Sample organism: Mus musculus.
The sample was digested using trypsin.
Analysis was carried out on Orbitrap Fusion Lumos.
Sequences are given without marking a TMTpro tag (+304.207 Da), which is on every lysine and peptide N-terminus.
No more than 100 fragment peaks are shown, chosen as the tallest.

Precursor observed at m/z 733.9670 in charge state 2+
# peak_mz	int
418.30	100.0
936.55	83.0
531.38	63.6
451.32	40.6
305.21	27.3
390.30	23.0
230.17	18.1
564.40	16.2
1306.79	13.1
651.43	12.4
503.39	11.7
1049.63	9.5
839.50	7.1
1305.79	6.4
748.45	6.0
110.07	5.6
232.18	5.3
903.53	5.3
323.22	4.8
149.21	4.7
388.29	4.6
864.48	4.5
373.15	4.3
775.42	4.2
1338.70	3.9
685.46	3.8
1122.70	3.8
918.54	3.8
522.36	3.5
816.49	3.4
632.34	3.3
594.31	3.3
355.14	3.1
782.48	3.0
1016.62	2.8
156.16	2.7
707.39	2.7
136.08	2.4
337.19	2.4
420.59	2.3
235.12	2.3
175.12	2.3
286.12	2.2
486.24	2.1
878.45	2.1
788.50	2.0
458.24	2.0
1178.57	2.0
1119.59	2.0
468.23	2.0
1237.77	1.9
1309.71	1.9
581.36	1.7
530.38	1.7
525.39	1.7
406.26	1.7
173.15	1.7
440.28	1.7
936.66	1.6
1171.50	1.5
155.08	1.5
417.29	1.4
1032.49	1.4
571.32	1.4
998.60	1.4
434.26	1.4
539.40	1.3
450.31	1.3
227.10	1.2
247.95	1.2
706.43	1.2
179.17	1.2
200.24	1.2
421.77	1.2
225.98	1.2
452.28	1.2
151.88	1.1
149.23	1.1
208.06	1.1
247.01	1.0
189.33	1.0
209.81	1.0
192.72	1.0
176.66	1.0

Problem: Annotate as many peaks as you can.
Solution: 451.32 y1 +K; 564.40 y2 +I; 651.43 y3 +S; 782.48 y4 +M; 839.50 y5 +G; 936.55 y6 +P; 1049.63 y7 +I; 418.30 b1 +L; 531.38 b2 +I; 685.46 b4 +PG; 816.49 b5 +M; 903.53 b6 +S; 1016.62 b7 +I; 918.54 y6-18; 998.60 b7-18; 390.30 a1; 503.39 a2; 788.50 a5; 155.08 int PG; 286.12 int PGM; 373.15 int PGMS; 486.24 int PGMSI; 305.21 whole tag

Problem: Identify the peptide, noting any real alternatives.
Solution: LIPGMSIK
Posterior probability: 99%
Alternative assignments: -